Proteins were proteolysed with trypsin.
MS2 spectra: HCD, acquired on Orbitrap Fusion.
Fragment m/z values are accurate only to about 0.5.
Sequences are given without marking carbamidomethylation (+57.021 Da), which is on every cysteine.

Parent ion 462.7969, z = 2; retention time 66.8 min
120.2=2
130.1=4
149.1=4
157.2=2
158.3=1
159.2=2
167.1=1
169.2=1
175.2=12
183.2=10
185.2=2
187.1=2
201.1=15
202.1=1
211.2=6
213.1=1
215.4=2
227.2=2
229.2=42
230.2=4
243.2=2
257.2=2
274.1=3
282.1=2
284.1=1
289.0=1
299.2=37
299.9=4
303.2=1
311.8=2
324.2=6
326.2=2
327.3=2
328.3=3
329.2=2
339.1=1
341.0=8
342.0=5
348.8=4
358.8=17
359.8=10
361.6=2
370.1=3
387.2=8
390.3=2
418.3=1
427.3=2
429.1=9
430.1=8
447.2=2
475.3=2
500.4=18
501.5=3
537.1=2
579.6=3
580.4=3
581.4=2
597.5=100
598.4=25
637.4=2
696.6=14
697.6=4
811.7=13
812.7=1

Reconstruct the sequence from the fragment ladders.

The precursor at m/z 462.7969 with charge 2+ has a neutral mass of 923.579 Da.

The y series is read from the C-terminus and starts from water plus a proton (19.018):
y1 175.2: +156.2 = R
y3 387.2: +212.0 = maybe D + P, or L/I + V; order not shown
y4 500.4: +113.2 = L/I
y5 597.5: +97.1 = P
y6 696.6: +99.1 = V
y7 811.7: +115.1 = D
From the last y ion to the intact peptide (MH+): 112.9 = L/I

The b ions, taken from the N-terminus, build up from a proton (1.007):
b2 229.2: +228.2 = maybe D + L/I, or E + V, or M + P, or N + N; order not shown
b3 328.3: +99.1 = V

Reading, N- to C-terminus: LDVPL[212.0 Da]R (unresolved stretches are given as masses). Leu and Ile weigh the same, so both are written L.

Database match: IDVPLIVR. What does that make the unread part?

IV accounts for the 212.0 gap (calc. 212.152).
Peptide mass: 923.580 Da (calculated).

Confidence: high
Fragment annotation:
y1+	175.2
a2+	201.1
b2-H2O+	211.2
b2+	229.2
y5++	299.2
b3+	328.3
y6++	348.8
y3+	387.2
y4+	500.4
y4+ 13C	501.5
y5-NH3+	580.4
y5+	597.5
y5+ 13C	598.4
y6+	696.6
y6+ 13C	697.6
y7+	811.7
y7+ 13C	812.7